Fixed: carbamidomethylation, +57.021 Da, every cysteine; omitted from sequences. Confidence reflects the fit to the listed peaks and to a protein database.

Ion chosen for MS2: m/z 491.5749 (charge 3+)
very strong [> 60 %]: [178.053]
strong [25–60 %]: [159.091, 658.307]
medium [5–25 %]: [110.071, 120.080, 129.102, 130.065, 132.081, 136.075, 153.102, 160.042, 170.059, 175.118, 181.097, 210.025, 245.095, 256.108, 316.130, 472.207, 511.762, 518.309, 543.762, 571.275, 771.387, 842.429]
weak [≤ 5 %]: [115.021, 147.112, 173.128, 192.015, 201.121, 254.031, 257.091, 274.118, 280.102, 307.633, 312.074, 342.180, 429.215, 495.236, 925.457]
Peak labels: y1 +R 175.118, y3 +CH 472.207, y4 +V 571.275, y5 +S 658.307, y6 +L 771.387, y7 +A 842.429, y8^2 +M[+15.9949] 495.236, y9^2 +P 543.762, b2 +WS 274.118, y9-CH4SO^2 511.762, b2-H2O 256.108, internal PM[+15.9949]A 316.130, internal LPM[+15.9949]A 429.215, imm(H) 110.071, imm(W) 159.091
Possible sequences:
  WSLPM[+15.9949]ALSVCHR (very high)
Elemental formula: C64H101N19O17S2
Calculated mass: 1471.7064 Da
Error: -2.4 ppm
Explained intensity: 40%
Source protein: Succinate dehydrogenase cytochrome b560 subunit, mitochondrial (Sdhc, Q9CZB0)
Protein's organism: Mus musculus
Measured neutral mass: 1471.703 Da
Order not fixed by the main ion series: W1-S2, C10-H11

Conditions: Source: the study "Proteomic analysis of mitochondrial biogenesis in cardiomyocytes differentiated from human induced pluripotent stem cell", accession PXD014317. Species in the dataset: Homo sapiens and Mus musculus. Sample conditions: material: heart; time: adult (90 days); extract: mitochondria-enriched protein extract. Digestion was done with trypsin. Source instrument: Q Exactive.